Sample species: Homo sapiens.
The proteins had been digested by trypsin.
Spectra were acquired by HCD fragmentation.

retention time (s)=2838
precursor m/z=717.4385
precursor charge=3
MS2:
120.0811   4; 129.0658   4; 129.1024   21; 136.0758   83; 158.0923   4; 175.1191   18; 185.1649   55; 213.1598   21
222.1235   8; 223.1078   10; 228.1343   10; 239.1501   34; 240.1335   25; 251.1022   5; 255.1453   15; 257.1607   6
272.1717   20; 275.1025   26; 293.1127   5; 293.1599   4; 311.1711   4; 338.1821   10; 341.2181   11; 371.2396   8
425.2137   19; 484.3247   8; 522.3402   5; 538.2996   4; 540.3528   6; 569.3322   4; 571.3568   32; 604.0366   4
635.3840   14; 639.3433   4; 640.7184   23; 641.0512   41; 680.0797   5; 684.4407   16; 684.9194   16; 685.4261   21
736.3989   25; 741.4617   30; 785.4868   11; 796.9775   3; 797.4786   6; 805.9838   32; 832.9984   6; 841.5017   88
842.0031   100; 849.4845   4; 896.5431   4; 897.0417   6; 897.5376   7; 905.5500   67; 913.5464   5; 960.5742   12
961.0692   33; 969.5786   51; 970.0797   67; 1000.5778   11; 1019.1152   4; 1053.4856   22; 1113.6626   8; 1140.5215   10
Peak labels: 842.00 y15^2 isotope, 841.50 y15^2, 905.55 y16^2, 970.08 y17^2 isotope, 185.16 a2, 969.58 y17^2, 961.07 y17-NH3^2, 571.36 y5, 805.98 y14^2, 741.46 y13^2, 213.16 b2, 685.43 y12^2 isotope, 272.17 y2, 175.12 y1, 684.44 y6, 684.92 y12^2, 255.15 y2-NH3, 635.38 y11^2, 960.57 y17-H2O^2, 341.22 b3, 785.49 y7, 1000.58 y9, 228.13 VQ internal, 1113.66 y10, 484.32 y4, 371.24 y3, 897.54 y16-NH3^2 isotope, 540.35 b5, 797.48 y14-H2O^2 isotope, 257.16 QK internal, 897.04 y16-NH3^2, 522.34 b5-H2O, 913.55 y8, 896.54 y16-H2O^2, 158.09 y1-NH3, 604.04 y16^3, 1019.12 y18^2, 796.98 y14-H2O^2
ID: LVQKAELVRLSQTLSLVPR
Certainty: very strong
Also possible: none in contention
Modifications: none
Theoretical neutral mass: 2149.2947 Da
Precursor error: -0.5 ppm
Bond coverage: 18 of 18
Observed mass: 2149.294 Da
Order taken from the database: none